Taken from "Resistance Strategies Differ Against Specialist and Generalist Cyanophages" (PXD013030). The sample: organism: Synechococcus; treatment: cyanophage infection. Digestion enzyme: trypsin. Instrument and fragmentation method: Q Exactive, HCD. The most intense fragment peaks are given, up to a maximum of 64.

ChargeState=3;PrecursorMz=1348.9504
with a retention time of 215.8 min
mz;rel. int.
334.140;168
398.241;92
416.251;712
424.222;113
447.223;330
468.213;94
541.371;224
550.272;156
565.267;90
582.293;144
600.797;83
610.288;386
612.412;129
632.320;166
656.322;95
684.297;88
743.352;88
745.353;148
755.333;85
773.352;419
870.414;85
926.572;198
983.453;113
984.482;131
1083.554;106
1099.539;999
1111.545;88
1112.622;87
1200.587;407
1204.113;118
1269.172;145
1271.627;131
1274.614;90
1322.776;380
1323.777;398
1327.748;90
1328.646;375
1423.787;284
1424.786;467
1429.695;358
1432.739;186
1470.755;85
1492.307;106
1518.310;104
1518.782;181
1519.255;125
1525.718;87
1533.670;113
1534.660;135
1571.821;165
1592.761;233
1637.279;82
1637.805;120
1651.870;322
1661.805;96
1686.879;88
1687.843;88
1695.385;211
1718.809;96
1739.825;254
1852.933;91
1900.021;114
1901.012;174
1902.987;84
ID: N(+0.98)AFLYYPIQYEGQEC(+57.02)SNNIFYTGATPNQQSEPATK (prob. 95%)
Elemental formula: C180H258N44O61S
Calculated monoisotopic mass: 4043.8160 Da
Order not shown by the fragments: N1-F3, P7-Q9, E11-I19, P26-Q29, S30-E31, P32-K35
Marked peaks: b3 at 334.140; y4-H2O at 398.241; y4 at 416.251; int FLY at 424.222; b4 at 447.223; y10(2+) at 550.272; a5 at 582.293; y11(2+) at 600.797; b5 at 610.288; y6 at 632.320; int PNQQSE at 684.297; y7-NH3 at 743.352; a6 at 745.353; b6 at 773.352; y9-H2O at 984.482; a9 at 1083.554; y10 at 1099.539; b9 at 1111.545; y11 at 1200.587; y12 at 1271.627; b10 at 1274.614; y13 at 1328.646; y14 at 1429.695; y15 at 1592.761; y16 at 1739.825